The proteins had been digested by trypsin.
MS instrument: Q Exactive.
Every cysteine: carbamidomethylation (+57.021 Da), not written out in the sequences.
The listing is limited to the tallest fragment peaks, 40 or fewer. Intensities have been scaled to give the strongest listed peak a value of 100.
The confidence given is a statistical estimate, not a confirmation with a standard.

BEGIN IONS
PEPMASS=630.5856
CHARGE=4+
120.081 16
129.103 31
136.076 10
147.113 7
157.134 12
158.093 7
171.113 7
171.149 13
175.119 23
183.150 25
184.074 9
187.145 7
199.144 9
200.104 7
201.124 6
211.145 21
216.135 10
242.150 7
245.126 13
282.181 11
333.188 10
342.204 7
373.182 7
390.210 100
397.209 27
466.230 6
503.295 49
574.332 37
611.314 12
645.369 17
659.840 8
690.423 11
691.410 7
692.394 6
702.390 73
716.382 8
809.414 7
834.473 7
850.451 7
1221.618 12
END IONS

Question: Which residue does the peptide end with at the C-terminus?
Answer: It is arginine (R).

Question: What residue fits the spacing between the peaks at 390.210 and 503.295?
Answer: Gap: 113.085 | Match: leucine or isoleucine (L/I) | Residue mass: 113.084

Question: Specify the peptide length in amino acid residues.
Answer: The peptide is 24 residues long.

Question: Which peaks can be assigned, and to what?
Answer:
y1 +R: 175.119
y3 +AS: 333.188
y4 +G: 390.210
y5 +I: 503.295
y6 +A: 574.332
y7 +A: 645.369
y8 +G: 702.390
b2 +SK: 216.135
b10: 1221.618
b10^2: 611.314
b11^2 +P: 659.840
b12^2 +L: 716.382
b14^2 +AD: 809.414
y1-NH3: 158.093
y2-NH3: 245.126
y4-NH3: 373.182
LG internal: 171.113
LP-CO internal: 183.150
GAA internal: 200.104
SL internal: 201.124
LP internal: 211.145
LGA internal: 242.150
PLA internal: 282.181
PLAD internal: 397.209
immonium F: 120.081

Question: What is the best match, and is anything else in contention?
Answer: SKEEFDKIMLPLADSLGAAIGASR
Probability: 99%

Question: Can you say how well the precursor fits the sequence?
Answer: A theoretical m/z of 630.5848 puts the error at +1.3 ppm.

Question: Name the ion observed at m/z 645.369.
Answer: mz=645.369; ion=y7; description=the last 7 residues (AAIGASR), charge 1+